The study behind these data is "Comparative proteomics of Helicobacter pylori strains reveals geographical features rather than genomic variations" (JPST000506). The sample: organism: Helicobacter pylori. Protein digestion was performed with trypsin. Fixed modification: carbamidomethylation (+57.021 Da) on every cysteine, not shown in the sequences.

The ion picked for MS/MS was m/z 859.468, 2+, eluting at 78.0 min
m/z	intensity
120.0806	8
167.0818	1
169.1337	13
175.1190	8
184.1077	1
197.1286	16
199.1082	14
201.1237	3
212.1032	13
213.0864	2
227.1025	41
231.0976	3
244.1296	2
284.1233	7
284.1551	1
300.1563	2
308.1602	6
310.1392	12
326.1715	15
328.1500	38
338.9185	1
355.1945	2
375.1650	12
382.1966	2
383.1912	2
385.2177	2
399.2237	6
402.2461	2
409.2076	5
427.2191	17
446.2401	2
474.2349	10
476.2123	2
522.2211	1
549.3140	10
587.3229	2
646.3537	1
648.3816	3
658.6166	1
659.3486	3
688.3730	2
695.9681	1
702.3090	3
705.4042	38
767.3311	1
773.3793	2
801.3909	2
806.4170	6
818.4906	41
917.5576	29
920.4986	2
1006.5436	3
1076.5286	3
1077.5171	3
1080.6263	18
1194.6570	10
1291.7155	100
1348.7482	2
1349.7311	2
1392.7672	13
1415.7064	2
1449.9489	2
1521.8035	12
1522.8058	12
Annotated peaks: y1+ +R 175.1190; y3+ +NL 402.2461; y4+ +F 549.3140; y5+ +V 648.3816; y6+ +G 705.4042; y7+ +L 818.4906; y8+ +V 917.5576; y9+ +Y 1080.6263; y10+ +N 1194.6570; y11+ +P 1291.7155; y12+ +T 1392.7672; y13+ +E 1521.8035; b2+ +VP 197.1286; b3+ +E 326.1715; b4+ +T 427.2191; y3-NH3+ 385.2177; y6-NH3+ 688.3730; b3-H2O+ 308.1602; b4-H2O+ 409.2076; a2+ 169.1337; a4+ 399.2237; internal-PN-CO 184.1077; internal-TP 199.1082; internal-PN 212.1032; internal-ET-H2O 213.0864; internal-PE 227.1025; internal-ET 231.0976; internal-PET-H2O 310.1392; internal-PET 328.1500; internal-PNY 375.1650; internal-PNYV 474.2349; internal-TPNY 476.2123; internal-PNYVL 587.3229; internal-PETPNY 702.3090; immonium F 120.0806; y13+ iso1 1522.8058
Top candidate: VPETPNYVLGVFNLR
Posterior probability: 99%
Calculated mass: 1716.9199 Da
Intensity explained: 90%
Backbone bonds with an ion: 12 of 14
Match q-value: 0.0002
Source protein: Chemotaxis protein CheW (cheW, O25152)
Residues: 59-73
Order taken from the database: V1-P2, N13-L14